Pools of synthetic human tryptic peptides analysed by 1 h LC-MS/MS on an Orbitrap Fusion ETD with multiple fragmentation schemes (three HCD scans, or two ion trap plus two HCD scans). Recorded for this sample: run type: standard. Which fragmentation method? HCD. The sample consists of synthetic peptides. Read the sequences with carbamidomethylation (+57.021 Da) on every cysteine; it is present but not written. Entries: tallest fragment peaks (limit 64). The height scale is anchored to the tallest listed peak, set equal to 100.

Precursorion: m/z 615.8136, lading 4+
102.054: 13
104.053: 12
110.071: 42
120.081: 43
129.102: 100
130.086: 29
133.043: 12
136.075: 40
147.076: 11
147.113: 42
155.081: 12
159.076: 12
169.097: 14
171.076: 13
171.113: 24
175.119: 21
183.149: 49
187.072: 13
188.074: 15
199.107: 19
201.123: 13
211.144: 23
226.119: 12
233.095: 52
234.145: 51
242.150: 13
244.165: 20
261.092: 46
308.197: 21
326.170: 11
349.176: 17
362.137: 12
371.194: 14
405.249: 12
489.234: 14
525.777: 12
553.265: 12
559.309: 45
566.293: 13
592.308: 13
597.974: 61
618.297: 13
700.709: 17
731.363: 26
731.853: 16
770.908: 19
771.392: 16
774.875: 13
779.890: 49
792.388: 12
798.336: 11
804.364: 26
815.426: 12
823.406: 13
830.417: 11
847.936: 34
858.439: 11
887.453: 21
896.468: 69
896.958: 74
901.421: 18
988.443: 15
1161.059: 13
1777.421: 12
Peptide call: METPPLPPACTKQGHQKPLDSK, probability 90%
Error: -2.0 ppm; Explained intensity: 46%; Measured neutral mass: 2459.225 Da
Interpreted peaks: 102.054 [immonium E]; 104.053 [immonium M]; 110.071 [immonium H]; 129.102 [y1-H2O]; 130.086 [y1-NH3]; 133.043 [immonium C(cam)]; 147.113 [y1]; 233.095 [a2]; 234.145 [y2]; 261.092 [b2]; 308.197 [internal-PPL]; 326.170 [internal-PLD]; 349.176 [y3]; 362.137 [b3]; 405.249 [internal-PPLP]; 559.309 [y5]; 597.974 [y16+++]; 823.406 [b15++]; 847.936 [y15++]; 887.453 [y16-H2O++]; 896.468 [y16++]